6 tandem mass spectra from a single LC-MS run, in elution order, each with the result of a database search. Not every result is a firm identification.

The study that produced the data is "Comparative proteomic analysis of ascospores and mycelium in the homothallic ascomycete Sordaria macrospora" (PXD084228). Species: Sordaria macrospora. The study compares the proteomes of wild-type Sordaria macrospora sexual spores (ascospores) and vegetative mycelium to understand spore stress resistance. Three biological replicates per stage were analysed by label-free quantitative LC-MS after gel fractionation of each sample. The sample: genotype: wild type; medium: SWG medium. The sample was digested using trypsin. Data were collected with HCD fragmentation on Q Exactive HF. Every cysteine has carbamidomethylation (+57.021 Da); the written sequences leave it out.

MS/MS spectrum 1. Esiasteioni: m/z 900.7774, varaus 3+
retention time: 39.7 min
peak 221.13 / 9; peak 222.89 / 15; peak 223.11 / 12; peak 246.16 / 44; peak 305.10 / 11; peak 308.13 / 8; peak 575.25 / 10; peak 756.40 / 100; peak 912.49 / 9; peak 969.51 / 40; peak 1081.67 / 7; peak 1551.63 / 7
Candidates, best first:
* SYGVANPNANANANGGSGLGGVPAGVADAR at M+2 [0.45]
* SYGVANPNANANAN(deam)GGSGLGGVPAGVADAR at M+1 [0.10]
Deamidation and a 13C precursor both add about 1 Da.
Ions assigned for the first candidate:
peak 221.13 / 9 = unassigned; peak 222.89 / 15 = unassigned; peak 223.11 / 12 = a2; peak 246.16 / 44 = y2; peak 305.10 / 11 = unassigned; peak 308.13 / 8 = b3; peak 575.25 / 10 = b6-NH3; peak 756.40 / 100 = y8; peak 912.49 / 9 = y10; peak 969.51 / 40 = y11; peak 1081.67 / 7 = unassigned; peak 1551.63 / 7 = unassigned

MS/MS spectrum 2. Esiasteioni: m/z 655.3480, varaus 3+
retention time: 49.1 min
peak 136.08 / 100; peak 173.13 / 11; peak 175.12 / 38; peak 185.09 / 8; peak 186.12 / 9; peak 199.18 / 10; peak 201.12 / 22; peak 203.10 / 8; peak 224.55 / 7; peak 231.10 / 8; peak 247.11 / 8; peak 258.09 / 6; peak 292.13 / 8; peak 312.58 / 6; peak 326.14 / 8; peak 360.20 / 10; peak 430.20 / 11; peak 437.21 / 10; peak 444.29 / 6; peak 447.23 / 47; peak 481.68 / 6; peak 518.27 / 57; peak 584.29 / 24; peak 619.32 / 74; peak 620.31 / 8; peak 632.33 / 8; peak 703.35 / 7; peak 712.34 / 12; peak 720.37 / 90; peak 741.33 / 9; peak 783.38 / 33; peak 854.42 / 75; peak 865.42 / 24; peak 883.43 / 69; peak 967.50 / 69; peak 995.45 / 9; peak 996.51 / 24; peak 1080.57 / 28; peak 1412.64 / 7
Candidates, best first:
* LDAHFQAALLYTTASGQR at M+1 [0.99]
Ions assigned:
peak 136.08 / 100 = imm(Y); peak 173.13 / 11 = unassigned; peak 175.12 / 38 = y1; peak 185.09 / 8 = internal-TT-H2O; peak 186.12 / 9 = unassigned; peak 199.18 / 10 = unassigned; peak 201.12 / 22 = a2; peak 203.10 / 8 = internal-TT; peak 224.55 / 7 = unassigned; peak 231.10 / 8 = unassigned; peak 247.11 / 8 = unassigned; peak 258.09 / 6 = unassigned; peak 292.13 / 8 = unassigned; peak 312.58 / 6 = unassigned; peak 326.14 / 8 = unassigned; peak 360.20 / 10 = y3; peak 430.20 / 11 = y4-NH3; peak 437.21 / 10 = b4; peak 444.29 / 6 = unassigned; peak 447.23 / 47 = y4; peak 481.68 / 6 = unassigned; peak 518.27 / 57 = y5; peak 584.29 / 24 = b5; peak 619.32 / 74 = y6; peak 620.31 / 8 = unassigned; peak 632.33 / 8 = unassigned; peak 703.35 / 7 = y7-NH3; peak 712.34 / 12 = b6; peak 720.37 / 90 = y7; peak 741.33 / 9 = unassigned; peak 783.38 / 33 = b7; peak 854.42 / 75 = b8; peak 865.42 / 24 = y8-H2O; peak 883.43 / 69 = y8; peak 967.50 / 69 = b9; peak 995.45 / 9 = unassigned; peak 996.51 / 24 = y9; peak 1080.57 / 28 = b10; peak 1412.64 / 7 = unassigned

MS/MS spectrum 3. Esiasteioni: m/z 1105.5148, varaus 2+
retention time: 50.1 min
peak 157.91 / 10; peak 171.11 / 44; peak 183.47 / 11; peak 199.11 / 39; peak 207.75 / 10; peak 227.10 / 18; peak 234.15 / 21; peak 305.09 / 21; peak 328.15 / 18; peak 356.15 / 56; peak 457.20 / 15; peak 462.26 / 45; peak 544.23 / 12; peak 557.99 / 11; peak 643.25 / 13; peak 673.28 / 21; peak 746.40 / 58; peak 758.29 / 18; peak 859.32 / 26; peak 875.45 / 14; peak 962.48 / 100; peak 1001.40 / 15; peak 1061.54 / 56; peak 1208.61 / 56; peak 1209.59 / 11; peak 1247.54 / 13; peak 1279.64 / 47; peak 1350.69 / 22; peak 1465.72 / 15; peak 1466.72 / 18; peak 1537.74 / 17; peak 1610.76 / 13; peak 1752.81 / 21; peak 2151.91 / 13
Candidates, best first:
* TPEESEADAAFVSEGGGIDLSK at M+1 [0.99]
Ions assigned:
peak 157.91 / 10 = unassigned; peak 171.11 / 44 = a2; peak 183.47 / 11 = unassigned; peak 199.11 / 39 = b2; peak 207.75 / 10 = unassigned; peak 227.10 / 18 = internal-PE; peak 234.15 / 21 = y2; peak 305.09 / 21 = unassigned; peak 328.15 / 18 = b3; peak 356.15 / 56 = internal-PEE; peak 457.20 / 15 = b4; peak 462.26 / 45 = y4; peak 544.23 / 12 = b5; peak 557.99 / 11 = unassigned; peak 643.25 / 13 = internal-PEESEA; peak 673.28 / 21 = b6; peak 746.40 / 58 = y8; peak 758.29 / 18 = unassigned; peak 859.32 / 26 = b8; peak 875.45 / 14 = y9; peak 962.48 / 100 = y10; peak 1001.40 / 15 = b10; peak 1061.54 / 56 = y11; peak 1208.61 / 56 = y12; peak 1209.59 / 11 = unassigned; peak 1247.54 / 13 = b12; peak 1279.64 / 47 = y13; peak 1350.69 / 22 = y14; peak 1465.72 / 15 = y15; peak 1466.72 / 18 = y15+i; peak 1537.74 / 17 = unassigned; peak 1610.76 / 13 = unassigned; peak 1752.81 / 21 = y18; peak 2151.91 / 13 = unassigned

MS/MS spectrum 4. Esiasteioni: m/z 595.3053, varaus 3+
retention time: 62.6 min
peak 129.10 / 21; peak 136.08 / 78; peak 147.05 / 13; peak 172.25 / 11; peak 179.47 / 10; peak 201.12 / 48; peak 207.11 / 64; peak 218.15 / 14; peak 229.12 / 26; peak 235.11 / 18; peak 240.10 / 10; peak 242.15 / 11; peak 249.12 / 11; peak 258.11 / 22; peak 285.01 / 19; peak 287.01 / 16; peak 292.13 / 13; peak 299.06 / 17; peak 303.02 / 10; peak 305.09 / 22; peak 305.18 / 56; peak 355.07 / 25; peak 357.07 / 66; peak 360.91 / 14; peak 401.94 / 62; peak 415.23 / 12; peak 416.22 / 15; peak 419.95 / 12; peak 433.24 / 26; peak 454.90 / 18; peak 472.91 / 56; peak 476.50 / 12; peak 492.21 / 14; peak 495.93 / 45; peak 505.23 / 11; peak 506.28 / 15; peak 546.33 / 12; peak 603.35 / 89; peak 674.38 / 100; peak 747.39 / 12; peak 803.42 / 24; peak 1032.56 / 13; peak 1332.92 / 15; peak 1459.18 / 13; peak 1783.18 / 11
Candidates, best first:
* AYQEFLDLEAGLQSAK at M+1 [0.99]
Ions assigned:
peak 129.10 / 21 = y1-H2O; peak 136.08 / 78 = imm(Y); peak 147.05 / 13 = unassigned; peak 172.25 / 11 = unassigned; peak 179.47 / 10 = unassigned; peak 201.12 / 48 = y2-NH3; peak 207.11 / 64 = a2; peak 218.15 / 14 = y2; peak 229.12 / 26 = internal-LD; peak 235.11 / 18 = b2; peak 240.10 / 10 = internal-QE-H2O; peak 242.15 / 11 = internal-LQ; peak 249.12 / 11 = unassigned; peak 258.11 / 22 = internal-QE; peak 285.01 / 19 = unassigned; peak 287.01 / 16 = unassigned; peak 292.13 / 13 = internal-YQ; peak 299.06 / 17 = unassigned; peak 303.02 / 10 = unassigned; peak 305.09 / 22 = unassigned; peak 305.18 / 56 = y3; peak 355.07 / 25 = unassigned; peak 357.07 / 66 = unassigned; peak 360.91 / 14 = unassigned; peak 401.94 / 62 = unassigned; peak 415.23 / 12 = y4-H2O; peak 416.22 / 15 = y4-NH3; peak 419.95 / 12 = unassigned; peak 433.24 / 26 = y4; peak 454.90 / 18 = unassigned; peak 472.91 / 56 = unassigned; peak 476.50 / 12 = unassigned; peak 492.21 / 14 = b4; peak 495.93 / 45 = unassigned; peak 505.23 / 11 = internal-EFLD; peak 506.28 / 15 = unassigned; peak 546.33 / 12 = y5; peak 603.35 / 89 = y6; peak 674.38 / 100 = y7; peak 747.39 / 12 = unassigned; peak 803.42 / 24 = y8; peak 1032.56 / 13 = unassigned; peak 1332.92 / 15 = unassigned; peak 1459.18 / 13 = unassigned; peak 1783.18 / 11 = unassigned

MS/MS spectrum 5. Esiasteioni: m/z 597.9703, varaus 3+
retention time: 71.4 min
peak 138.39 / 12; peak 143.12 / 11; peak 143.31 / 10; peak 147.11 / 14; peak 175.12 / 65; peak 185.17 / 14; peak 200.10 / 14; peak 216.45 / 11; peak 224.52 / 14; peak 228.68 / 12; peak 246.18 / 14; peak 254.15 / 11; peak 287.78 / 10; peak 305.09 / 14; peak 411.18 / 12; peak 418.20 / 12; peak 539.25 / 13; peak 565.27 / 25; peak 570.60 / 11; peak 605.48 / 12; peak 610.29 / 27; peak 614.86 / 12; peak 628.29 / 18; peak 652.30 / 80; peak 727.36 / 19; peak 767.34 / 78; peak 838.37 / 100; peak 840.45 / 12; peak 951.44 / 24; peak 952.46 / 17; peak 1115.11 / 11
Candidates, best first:
* EDALQAVILADSFQDR at M+1 [0.99]
Ions assigned:
peak 138.39 / 12 = unassigned; peak 143.12 / 11 = unassigned; peak 143.31 / 10 = unassigned; peak 147.11 / 14 = unassigned; peak 175.12 / 65 = y1; peak 185.17 / 14 = unassigned; peak 200.10 / 14 = internal-QA; peak 216.45 / 11 = unassigned; peak 224.52 / 14 = unassigned; peak 228.68 / 12 = unassigned; peak 246.18 / 14 = unassigned; peak 254.15 / 11 = unassigned; peak 287.78 / 10 = unassigned; peak 305.09 / 14 = unassigned; peak 411.18 / 12 = b4-H2O; peak 418.20 / 12 = y3; peak 539.25 / 13 = b5-H2O; peak 565.27 / 25 = y4; peak 570.60 / 11 = unassigned; peak 605.48 / 12 = unassigned; peak 610.29 / 27 = b6-H2O; peak 614.86 / 12 = unassigned; peak 628.29 / 18 = b6; peak 652.30 / 80 = y5; peak 727.36 / 19 = b7; peak 767.34 / 78 = y6; peak 838.37 / 100 = y7; peak 840.45 / 12 = b8; peak 951.44 / 24 = y8; peak 952.46 / 17 = unassigned; peak 1115.11 / 11 = unassigned

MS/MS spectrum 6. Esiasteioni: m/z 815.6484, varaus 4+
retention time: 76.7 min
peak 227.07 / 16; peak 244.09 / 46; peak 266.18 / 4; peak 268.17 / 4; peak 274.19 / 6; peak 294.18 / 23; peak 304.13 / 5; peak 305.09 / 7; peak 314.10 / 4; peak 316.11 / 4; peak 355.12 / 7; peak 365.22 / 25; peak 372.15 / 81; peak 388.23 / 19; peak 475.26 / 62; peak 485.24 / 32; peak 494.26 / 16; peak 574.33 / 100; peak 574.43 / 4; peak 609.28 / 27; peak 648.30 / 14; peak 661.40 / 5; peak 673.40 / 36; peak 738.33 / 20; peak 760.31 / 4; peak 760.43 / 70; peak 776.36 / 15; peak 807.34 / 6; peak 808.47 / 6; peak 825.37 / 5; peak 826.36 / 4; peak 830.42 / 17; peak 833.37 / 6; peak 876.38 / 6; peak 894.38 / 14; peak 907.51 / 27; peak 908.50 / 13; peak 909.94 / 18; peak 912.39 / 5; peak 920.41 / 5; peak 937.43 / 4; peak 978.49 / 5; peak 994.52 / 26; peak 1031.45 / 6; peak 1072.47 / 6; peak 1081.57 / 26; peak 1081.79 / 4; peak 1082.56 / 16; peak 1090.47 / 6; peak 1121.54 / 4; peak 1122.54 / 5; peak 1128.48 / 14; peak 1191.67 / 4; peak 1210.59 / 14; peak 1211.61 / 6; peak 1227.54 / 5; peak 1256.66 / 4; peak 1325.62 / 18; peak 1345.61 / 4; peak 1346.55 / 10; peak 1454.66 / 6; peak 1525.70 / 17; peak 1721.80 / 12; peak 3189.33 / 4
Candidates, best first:
* DQQIYGAGSTSIFAPPVAEDESSFSVVSNVR at M+2 [0.99]
Ions assigned:
peak 227.07 / 16 = b2-NH3; peak 244.09 / 46 = b2; peak 266.18 / 4 = unassigned; peak 268.17 / 4 = internal-PVA; peak 274.19 / 6 = y2; peak 294.18 / 23 = internal-PPV; peak 304.13 / 5 = unassigned; peak 305.09 / 7 = unassigned; peak 314.10 / 4 = unassigned; peak 316.11 / 4 = internal-AED; peak 355.12 / 7 = b3-NH3; peak 365.22 / 25 = internal-APPV; peak 372.15 / 81 = b3; peak 388.23 / 19 = y3; peak 475.26 / 62 = y4; peak 485.24 / 32 = b4; peak 494.26 / 16 = internal-PPVAE; peak 574.33 / 100 = y5; peak 574.43 / 4 = unassigned; peak 609.28 / 27 = internal-PPVAED; peak 648.30 / 14 = b5; peak 661.40 / 5 = unassigned; peak 673.40 / 36 = y6; peak 738.33 / 20 = unassigned; peak 760.31 / 4 = unassigned; peak 760.43 / 70 = y7; peak 776.36 / 15 = b7; peak 807.34 / 6 = unassigned; peak 808.47 / 6 = unassigned; peak 825.37 / 5 = unassigned; peak 826.36 / 4 = unassigned; peak 830.42 / 17 = unassigned; peak 833.37 / 6 = b8; peak 876.38 / 6 = unassigned; peak 894.38 / 14 = unassigned; peak 907.51 / 27 = y8; peak 908.50 / 13 = unassigned; peak 909.94 / 18 = y17^2; peak 912.39 / 5 = unassigned; peak 920.41 / 5 = b9; peak 937.43 / 4 = unassigned; peak 978.49 / 5 = unassigned; peak 994.52 / 26 = y9; peak 1031.45 / 6 = unassigned; peak 1072.47 / 6 = unassigned; peak 1081.57 / 26 = y10; peak 1081.79 / 4 = unassigned; peak 1082.56 / 16 = unassigned; peak 1090.47 / 6 = b11-H2O; peak 1121.54 / 4 = unassigned; peak 1122.54 / 5 = unassigned; peak 1128.48 / 14 = unassigned; peak 1191.67 / 4 = unassigned; peak 1210.59 / 14 = y11; peak 1211.61 / 6 = unassigned; peak 1227.54 / 5 = unassigned; peak 1256.66 / 4 = unassigned; peak 1325.62 / 18 = y12; peak 1345.61 / 4 = unassigned; peak 1346.55 / 10 = unassigned; peak 1454.66 / 6 = y13; peak 1525.70 / 17 = y14; peak 1721.80 / 12 = y16; peak 3189.33 / 4 = unassigned